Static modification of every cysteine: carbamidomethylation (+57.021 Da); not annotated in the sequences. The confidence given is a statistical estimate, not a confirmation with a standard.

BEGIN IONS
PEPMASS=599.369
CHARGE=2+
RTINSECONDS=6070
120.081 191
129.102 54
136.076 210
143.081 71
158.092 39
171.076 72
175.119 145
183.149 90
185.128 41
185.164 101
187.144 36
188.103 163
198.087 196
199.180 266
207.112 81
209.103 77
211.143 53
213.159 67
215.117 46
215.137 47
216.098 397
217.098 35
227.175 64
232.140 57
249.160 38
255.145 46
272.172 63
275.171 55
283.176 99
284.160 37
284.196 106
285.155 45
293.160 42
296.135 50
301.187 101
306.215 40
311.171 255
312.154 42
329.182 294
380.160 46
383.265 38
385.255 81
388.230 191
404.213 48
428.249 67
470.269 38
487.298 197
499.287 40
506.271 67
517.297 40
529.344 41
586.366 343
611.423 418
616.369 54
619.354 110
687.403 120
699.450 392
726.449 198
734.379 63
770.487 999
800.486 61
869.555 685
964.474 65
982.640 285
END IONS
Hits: {"NTLVAIVVGVGR": "confident, 99%"}
Modifications: none; Molecular formula: C53H96N16O15; Monoisotopic mass: 1196.7241 Da; Intensity explained: 63%; Backbone bonds with an ion: 9 of 11; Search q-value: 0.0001; Protein match: Peptidyl-prolyl cis-trans isomerase FKBP10 (FKBP10, Q96AY3); Organism: Homo sapiens; Order not fixed by the main ion series: N1-T2, G9-V10
Assigned peaks: 158.092 -> y_1-NH3, 175.119 -> y_1, 185.128 -> int. AI, 185.164 -> int. LV-CO, 187.144 -> int. TL-CO, 188.103 -> a_2, 198.087 -> b_2-H2O, 213.159 -> int. LV, 215.117 -> y_2-NH3, 215.137 -> int. TL, 216.098 -> b_2, 232.140 -> y_2, 284.196 -> int. LVA, 301.187 -> a_3, 311.171 -> b_3-H2O, 312.154 -> b_3-NH3, 329.182 -> b_3, 383.265 -> int. VAIV, 388.230 -> y_4, 428.249 -> b_4, 470.269 -> y_5-NH3, 487.298 -> y_5, 499.287 -> b_5, 586.366 -> y_6, 699.450 -> y_7, 770.487 -> y_8, 869.555 -> y_9, 982.640 -> y_10

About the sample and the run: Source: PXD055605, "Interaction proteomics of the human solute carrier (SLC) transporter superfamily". Species sampled: Homo sapiens. The sample: strain: HEK 293 Jump In T-REx; material: cells; genotype: overexpression of strep-HA-tagged SLC15A3; treatment: doxycycline induction; dose: 1 µg/mL doxycycline; time: 24 h induction; medium: high-glucose DMEM with 10% FBS; extract: StrepTactin affinity purification. Digestion enzyme: trypsin. For these measurements the instrument was Q Exactive and fragmentation was done by HCD.